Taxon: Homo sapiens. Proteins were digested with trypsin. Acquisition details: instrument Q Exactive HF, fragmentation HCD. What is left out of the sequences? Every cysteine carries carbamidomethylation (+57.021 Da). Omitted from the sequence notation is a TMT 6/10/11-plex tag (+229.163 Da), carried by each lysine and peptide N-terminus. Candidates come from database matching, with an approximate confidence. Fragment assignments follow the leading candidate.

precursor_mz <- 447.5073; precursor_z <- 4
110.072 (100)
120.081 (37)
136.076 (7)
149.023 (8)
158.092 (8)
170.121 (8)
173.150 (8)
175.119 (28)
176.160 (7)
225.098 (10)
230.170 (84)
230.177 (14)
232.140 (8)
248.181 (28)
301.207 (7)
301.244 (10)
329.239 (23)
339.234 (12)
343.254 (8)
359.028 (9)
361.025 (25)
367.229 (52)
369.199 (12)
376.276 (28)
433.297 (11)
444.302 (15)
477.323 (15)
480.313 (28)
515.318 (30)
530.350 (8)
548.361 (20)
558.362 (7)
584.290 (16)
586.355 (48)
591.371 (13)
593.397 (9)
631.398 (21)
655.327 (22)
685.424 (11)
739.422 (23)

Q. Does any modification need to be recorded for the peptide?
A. Affirmative: oxidation on M8.

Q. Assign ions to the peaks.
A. 110.07 is immonium H | 120.08 is immonium F | 230.17 is cleaved tag | 339.23 is a1 | 367.23 is b1 | 376.28 is y1 | 477.32 is y2 | 480.31 is b2 | 530.35 is y3-18 | 548.36 is y3 | 593.40 is b3 | 631.40 is y4-64

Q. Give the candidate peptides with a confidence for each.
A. HLLFQSHM(ox)ATK
Est. probability: 0.99

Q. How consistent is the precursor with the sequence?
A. By calculation the m/z is 447.5064, which means an error of +2.0 ppm.

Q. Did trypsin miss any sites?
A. None present.

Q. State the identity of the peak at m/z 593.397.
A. Peak m/z 593.397 -> b3: the first 3 residues (HLL), charge 1+.